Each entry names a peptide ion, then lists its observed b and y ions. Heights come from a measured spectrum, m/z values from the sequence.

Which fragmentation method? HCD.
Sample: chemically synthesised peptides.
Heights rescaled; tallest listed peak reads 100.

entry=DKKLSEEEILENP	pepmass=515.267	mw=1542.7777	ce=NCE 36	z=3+
            Ion m/z  relative abundance                 ion
            116.071                 100                 y1+
            230.114                   5                 y2+
            244.129                   5                 b2+
            372.224                   5                 b3+
            480.238                  20                b8++
            485.308                   4                 b4+
            536.780                  17                b9++
            572.340                   2                 b5+
            593.322                   4               b10++
            701.383                   5                 b6+
            830.425                   6                 b7+
            959.468                  22                 b8+
           1072.552                  16                 b9+
           1185.636                   2                b10+
END

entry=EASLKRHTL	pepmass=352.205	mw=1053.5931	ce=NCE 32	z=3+
            Ion m/z  relative abundance                 ion
            132.102                  36                 y1+
            201.087                   2                 b2+
            233.150                  46                 y2+
            327.706                  44                y5++
            343.203                   4                b6++
            370.208                  14                 y3+
            384.248                  46                y6++
            411.733                  24                b7++
            427.764                 100                y7++
            462.257                  22                b8++
            463.283                  22                y8++
            526.310                  38                 y4+
            654.405                  98                 y5+
            685.399                   4                 b6+
            767.489                  16                 y6+
            854.521                   4                 y7+
END

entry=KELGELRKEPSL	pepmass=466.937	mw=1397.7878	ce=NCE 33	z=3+
            Ion m/z  relative abundance                 ion
            132.102                  77                 y1+
            219.134                  28                 y2+
            258.145                  11                 b2+
            316.187                  48                 y3+
            365.216                   7                y6++
            371.229                   5                 b3+
            413.743                   7                b7++
            421.758                  52                y7++
            428.250                   3                 b4+
            477.790                   3                b8++
            486.280                   3                y8++
            514.790                  41                y9++
            542.311                  26                b9++
            557.293                  11                 b5+
            571.332                  95               y10++
            634.354                  26               b11++
            635.854                 100               y11++
            729.425                   5                 y6+
            826.478                  18                 b7+
            842.509                   7                 y7+
           1028.573                  13                 y9+
END